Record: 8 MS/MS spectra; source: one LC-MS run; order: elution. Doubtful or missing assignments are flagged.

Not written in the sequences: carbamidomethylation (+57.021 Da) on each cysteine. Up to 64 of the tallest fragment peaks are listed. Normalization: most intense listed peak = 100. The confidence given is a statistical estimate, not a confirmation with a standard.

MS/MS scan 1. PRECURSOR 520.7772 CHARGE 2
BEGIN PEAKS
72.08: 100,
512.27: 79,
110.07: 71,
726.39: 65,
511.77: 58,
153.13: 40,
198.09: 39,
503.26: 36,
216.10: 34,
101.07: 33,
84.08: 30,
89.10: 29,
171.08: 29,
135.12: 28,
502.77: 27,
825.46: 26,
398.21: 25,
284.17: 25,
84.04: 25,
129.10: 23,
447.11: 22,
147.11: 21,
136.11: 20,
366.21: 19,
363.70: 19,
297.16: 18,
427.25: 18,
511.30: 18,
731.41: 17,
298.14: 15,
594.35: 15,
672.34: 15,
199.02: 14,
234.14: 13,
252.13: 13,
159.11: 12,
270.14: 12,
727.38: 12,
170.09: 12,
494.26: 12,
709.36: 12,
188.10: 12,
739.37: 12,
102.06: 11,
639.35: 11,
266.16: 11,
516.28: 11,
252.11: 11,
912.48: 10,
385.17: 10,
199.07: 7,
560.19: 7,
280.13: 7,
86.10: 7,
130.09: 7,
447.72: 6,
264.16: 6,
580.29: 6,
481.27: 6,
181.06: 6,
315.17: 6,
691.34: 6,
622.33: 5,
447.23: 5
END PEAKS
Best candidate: QSVSQINHK, 99%
Mods: none
Calculated monoisotopic mass: 1039.5411 Da
Share of listed intensity explained: 64%
Cleavages seen: 8 of 8
Fragment matches: y1 147.11, y2 284.17, y3 398.21, y4 511.30, y5 639.35, y6 726.39, y6++ 363.70, y7 825.46, y8 912.48, b2 216.10, b3 315.17, b8++ 447.72, y1-H2O 129.10, y1-NH3 130.09, y2-H2O 266.16, y5-NH3 622.33, y6-NH3 709.36, b2-H2O 198.09, b2-NH3 199.07, b3-H2O 297.16, b3-NH3 298.14, b4-NH3 385.17, b7-H2O 739.37, a1 101.07, a2 188.10, precursor-H2O++ 511.77, precursor-NH3++ 512.27, NH internal 252.11, imm(V) 72.08, imm(Q-NH3) 84.04, imm(K-NH3) 84.08, imm(L/I) 86.10, imm(H) 110.07

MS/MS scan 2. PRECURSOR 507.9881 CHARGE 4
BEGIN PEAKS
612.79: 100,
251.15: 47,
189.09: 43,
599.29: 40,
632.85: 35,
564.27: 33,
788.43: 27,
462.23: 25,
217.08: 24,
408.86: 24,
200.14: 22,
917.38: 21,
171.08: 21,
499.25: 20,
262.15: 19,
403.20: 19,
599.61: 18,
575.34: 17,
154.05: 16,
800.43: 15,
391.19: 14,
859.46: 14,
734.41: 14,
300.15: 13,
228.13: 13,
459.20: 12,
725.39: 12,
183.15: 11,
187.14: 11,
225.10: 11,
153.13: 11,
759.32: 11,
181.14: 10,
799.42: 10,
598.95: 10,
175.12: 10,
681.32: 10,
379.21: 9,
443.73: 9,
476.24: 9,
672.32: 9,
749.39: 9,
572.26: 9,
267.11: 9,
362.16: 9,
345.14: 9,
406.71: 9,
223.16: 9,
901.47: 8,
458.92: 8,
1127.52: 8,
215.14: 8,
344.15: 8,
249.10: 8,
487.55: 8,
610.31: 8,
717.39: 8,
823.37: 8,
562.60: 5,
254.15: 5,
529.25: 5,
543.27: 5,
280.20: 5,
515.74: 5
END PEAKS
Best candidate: SEQVSHHPPISACHAESR, 99%
Mods: only the fixed ones
Calculated monoisotopic mass: 2027.9232 Da
Share of listed intensity explained: 50%
Cleavages seen: 14 of 17
Fragment matches: y1 175.12, y2 262.15, y3 391.19, y4 462.23, y5 599.29, y5++ 300.15, y6 759.32, y8 917.38, y8++ 459.20, y9++ 515.74, y10 1127.52, y10++ 564.27, y11++ 612.79, y11+++ 408.86, y12++ 681.32, y14+++ 529.25, b2 217.08, b3 345.14, y12-H2O++ 672.32, a2 189.09, QV-CO internal 200.14, SH internal 225.10, QV internal 228.13, SHH-H2O internal 344.15, SHH internal 362.16

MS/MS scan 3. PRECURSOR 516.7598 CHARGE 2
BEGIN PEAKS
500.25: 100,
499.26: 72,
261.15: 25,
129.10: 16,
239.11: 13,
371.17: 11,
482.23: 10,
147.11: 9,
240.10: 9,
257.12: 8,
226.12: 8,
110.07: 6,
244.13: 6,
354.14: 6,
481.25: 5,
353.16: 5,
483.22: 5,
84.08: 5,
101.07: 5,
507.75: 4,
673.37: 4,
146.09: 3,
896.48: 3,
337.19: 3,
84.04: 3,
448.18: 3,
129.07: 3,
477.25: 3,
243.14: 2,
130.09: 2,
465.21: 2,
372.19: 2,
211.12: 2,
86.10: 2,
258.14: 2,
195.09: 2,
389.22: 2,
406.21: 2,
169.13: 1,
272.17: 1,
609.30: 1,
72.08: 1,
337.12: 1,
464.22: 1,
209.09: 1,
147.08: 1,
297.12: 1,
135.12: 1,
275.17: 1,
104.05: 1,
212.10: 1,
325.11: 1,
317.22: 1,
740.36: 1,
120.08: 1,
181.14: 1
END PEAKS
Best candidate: QGSSPVAMQK, 90%
Mods: none
Calculated monoisotopic mass: 1031.5070 Da
Share of listed intensity explained: 17%
Cleavages seen: 5 of 9
Fragment matches: y1 147.11, y2 275.17, y3 406.21, y4 477.25, y6 673.37, y6++ 337.19, y1-H2O 129.10, y1-NH3 130.09, y2-NH3 258.14, y7-NH3++ 372.19, b7-H2O 609.30, a1 101.07, precursor-H2O++ 507.75, imm(V) 72.08, imm(Q-NH3) 84.04, imm(K-NH3) 84.08, imm(M) 104.05

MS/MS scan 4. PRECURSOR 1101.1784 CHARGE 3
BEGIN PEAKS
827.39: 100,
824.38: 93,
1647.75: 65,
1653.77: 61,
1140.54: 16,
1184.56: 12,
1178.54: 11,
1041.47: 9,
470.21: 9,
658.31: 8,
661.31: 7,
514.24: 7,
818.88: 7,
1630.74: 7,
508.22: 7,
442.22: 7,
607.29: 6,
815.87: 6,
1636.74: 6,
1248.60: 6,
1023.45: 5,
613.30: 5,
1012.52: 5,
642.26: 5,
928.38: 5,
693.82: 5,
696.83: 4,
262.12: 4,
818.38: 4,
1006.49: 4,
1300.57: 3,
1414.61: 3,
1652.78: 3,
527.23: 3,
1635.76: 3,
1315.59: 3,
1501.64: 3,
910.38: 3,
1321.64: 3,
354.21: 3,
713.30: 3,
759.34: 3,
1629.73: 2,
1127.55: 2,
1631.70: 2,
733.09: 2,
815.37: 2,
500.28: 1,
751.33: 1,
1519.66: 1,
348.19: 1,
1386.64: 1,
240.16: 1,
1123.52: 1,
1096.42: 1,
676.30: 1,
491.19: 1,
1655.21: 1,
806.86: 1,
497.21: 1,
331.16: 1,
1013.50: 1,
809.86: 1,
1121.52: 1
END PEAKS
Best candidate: GKDSN[+0.9840]NLCLHFNPRFNAHGDANTIVCNSK, 40%; alternatively GKDSNN[+0.9840]LCLHFNPRFNAHGDANTIVCNSK, 20%; alternatively GKDSNNLCLHFNPRFN[+0.9840]AHGDANTIVCNSK, 20%; alternatively another sequence or form, 20%
Fragment matches under the best match: y3 348.19, y4 508.22, y5 607.29, y9 1006.49, y10 1121.52, y11 1178.54, y12 1315.59, y12++ 658.31, y13 1386.64, y13++ 693.82, y15 1647.75, y15++ 824.38, y3-NH3 331.16, y4-NH3 491.19, y15-H2O 1629.73, y15-NH3 1630.74, y15-H2O++ 815.37, y15-NH3++ 815.87, b7-NH3 713.30, b14-H2O++ 818.88, FN internal 262.12, FNAH internal 470.21

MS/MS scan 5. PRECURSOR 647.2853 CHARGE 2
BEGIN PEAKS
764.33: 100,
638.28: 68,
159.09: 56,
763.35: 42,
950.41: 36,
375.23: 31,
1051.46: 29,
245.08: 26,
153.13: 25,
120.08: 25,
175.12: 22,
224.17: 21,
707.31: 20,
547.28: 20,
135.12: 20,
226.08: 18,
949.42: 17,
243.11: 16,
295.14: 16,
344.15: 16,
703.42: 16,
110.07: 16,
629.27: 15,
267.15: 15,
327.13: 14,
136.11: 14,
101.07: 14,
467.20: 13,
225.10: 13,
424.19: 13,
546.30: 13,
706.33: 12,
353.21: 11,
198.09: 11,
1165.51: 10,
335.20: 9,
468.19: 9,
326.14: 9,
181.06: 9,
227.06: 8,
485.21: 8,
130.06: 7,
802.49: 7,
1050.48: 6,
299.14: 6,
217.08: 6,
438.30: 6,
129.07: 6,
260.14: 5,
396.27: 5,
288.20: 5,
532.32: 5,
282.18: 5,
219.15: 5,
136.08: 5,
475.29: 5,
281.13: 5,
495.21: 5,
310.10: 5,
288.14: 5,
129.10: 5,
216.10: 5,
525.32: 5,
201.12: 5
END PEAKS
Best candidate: QNTWGCGN[+0.9840]SLR, 99%
Mods: deamidation on N8
Calculated monoisotopic mass: 1292.5568 Da
Share of listed intensity explained: 52%
Cleavages seen: 9 of 10
Fragment matches: y1 175.12, y2 288.20, y3 375.23, y5 547.28, y6 707.31, y7 764.33, y8 950.41, y9 1051.46, y10 1165.51, b2 243.11, y8-NH3++ 467.20, b2-H2O 225.10, b2-NH3 226.08, b3-H2O 326.14, b3-NH3 327.13, a1 101.07, precursor-H2O++ 638.28, NT-H2O internal 198.09, SL internal 201.12, NT internal 216.10, TW-CO internal 260.14, TW internal 288.14, imm(W) 159.09

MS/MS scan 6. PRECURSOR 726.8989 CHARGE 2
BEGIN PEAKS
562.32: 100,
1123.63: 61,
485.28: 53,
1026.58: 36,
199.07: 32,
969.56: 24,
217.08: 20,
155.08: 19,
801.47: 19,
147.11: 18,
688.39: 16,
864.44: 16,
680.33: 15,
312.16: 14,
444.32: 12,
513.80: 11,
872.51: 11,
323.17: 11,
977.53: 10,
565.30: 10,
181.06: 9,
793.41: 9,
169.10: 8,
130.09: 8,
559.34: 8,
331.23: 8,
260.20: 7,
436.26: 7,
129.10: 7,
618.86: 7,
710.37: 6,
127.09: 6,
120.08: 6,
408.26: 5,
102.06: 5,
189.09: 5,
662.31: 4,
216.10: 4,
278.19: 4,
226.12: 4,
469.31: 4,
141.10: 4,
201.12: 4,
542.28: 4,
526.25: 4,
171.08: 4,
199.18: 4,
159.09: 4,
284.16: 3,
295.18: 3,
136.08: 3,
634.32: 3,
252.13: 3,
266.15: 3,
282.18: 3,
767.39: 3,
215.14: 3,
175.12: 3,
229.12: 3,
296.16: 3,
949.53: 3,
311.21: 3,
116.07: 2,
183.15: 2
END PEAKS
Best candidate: ESLPGPALEDIAIK, 99%
Mods: none
Calculated monoisotopic mass: 1451.7872 Da
Share of listed intensity explained: 80%
Cleavages seen: 12 of 13
Fragment matches: y1 147.11, y2 260.20, y3 331.23, y4 444.32, y5 559.34, y6 688.39, y7 801.47, y8 872.51, y9 969.56, y9++ 485.28, y10 1026.58, y10++ 513.80, y11 1123.63, y11++ 562.32, y12++ 618.86, b2 217.08, y1-H2O 129.10, y1-NH3 130.09, b2-H2O 199.07, b3-H2O 312.16, b7-H2O 634.32, a1 102.06, a2 189.09, PG-CO internal 127.09, PA-CO internal 141.10, PG internal 155.08, PA internal 169.10, SL internal 201.12, GPA internal 226.12, DI internal 229.12, PGP internal 252.13, PAL internal 282.18, PGPA internal 323.17, PGPAL internal 436.26, PALED internal 526.25, PGPALE internal 565.30

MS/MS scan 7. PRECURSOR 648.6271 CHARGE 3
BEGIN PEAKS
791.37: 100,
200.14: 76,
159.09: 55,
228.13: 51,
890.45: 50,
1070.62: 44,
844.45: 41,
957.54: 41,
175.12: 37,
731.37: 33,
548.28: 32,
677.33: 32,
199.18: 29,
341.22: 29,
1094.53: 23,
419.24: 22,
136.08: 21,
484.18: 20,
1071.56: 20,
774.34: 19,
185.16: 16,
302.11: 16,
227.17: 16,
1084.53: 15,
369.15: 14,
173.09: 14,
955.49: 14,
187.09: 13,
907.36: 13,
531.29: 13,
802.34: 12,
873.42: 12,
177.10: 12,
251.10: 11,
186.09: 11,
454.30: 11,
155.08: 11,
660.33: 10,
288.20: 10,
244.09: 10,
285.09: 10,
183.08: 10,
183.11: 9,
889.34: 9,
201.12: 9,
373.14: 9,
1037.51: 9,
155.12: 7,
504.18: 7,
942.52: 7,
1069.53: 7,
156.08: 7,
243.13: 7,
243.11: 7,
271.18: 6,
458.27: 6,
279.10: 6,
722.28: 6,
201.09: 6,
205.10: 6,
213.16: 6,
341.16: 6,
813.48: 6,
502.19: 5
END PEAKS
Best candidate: EAWDYGQGFVNEEMIR, 99%
Mods: none
Calculated monoisotopic mass: 1942.8520 Da
Share of listed intensity explained: 51%
Cleavages seen: 12 of 15
Fragment matches: y1 175.12, y2 288.20, y3 419.24, y4 548.28, y5 677.33, y6 791.37, y7 890.45, y8 1037.51, y9 1094.53, b2 201.09, b4 502.19, b6 722.28, b8 907.36, y2-NH3 271.18, y6-NH3 774.34, y7-NH3 873.42, b2-H2O 183.08, b3-H2O 369.15, b4-H2O 484.18, b8-H2O 889.34, a2 173.09, GF-CO internal 177.10, GQ internal 186.09, GF internal 205.10, GQG internal 243.11, NE internal 244.09, DY-CO internal 251.10, DY internal 279.10, WD internal 302.11, NEEM internal 504.18, imm(Y) 136.08, imm(W) 159.09

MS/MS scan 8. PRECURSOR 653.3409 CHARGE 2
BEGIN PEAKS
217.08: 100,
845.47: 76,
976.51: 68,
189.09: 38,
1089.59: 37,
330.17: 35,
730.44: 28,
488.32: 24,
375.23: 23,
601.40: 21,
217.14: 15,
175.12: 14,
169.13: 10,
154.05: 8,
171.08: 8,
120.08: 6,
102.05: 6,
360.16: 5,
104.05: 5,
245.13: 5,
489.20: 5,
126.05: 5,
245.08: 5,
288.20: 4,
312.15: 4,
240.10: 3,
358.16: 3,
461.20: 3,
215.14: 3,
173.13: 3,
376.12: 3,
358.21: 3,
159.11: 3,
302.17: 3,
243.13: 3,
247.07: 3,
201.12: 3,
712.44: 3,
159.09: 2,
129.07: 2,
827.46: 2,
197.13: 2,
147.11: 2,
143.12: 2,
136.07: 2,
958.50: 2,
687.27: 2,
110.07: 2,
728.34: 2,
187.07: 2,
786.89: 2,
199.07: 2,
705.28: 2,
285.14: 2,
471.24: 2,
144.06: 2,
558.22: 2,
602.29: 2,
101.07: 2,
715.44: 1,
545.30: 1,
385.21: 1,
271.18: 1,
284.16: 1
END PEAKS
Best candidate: SELMDEIISIR, 99%
Mods: none
Calculated monoisotopic mass: 1304.6646 Da
Share of listed intensity explained: 88%
Cleavages seen: 9 of 10
Fragment matches: y1 175.12, y2 288.20, y3 375.23, y4 488.32, y5 601.40, y6 730.44, y7 845.47, y8 976.51, y9 1089.59, y9++ 545.30, b2 217.08, b3 330.17, b4 461.20, y2-NH3 271.18, y3-NH3 358.21, y6-H2O 712.44, y7-H2O 827.46, y8-H2O 958.50, b2-H2O 199.07, b3-H2O 312.15, b5-H2O 558.22, b6-H2O 687.27, a2 189.09, a3 302.17, IS-CO internal 173.13, IS internal 201.12, EL-CO internal 215.14, LM-CO internal 217.14, EL internal 243.13, DE internal 245.08, LM internal 245.13, MD internal 247.07, DEI internal 358.16, LMD internal 360.16, MDE internal 376.12, DEII internal 471.24, ELMD internal 489.20, imm(E) 102.05, imm(M) 104.05

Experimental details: The sample derives from Homo sapiens. Conditions of this sample: strain: HCA2-hTert; material: primary fibroblasts; genotype: ATG7 knockout; treatment: heavy SILAC labeling (13C6 Arg, 13C6 Lys); time: 2 days of labeling; medium: SILAC MEM with 15% dialyzed FBS; setting: confluent quiescent culture. MS2 fragmentation method: HCD.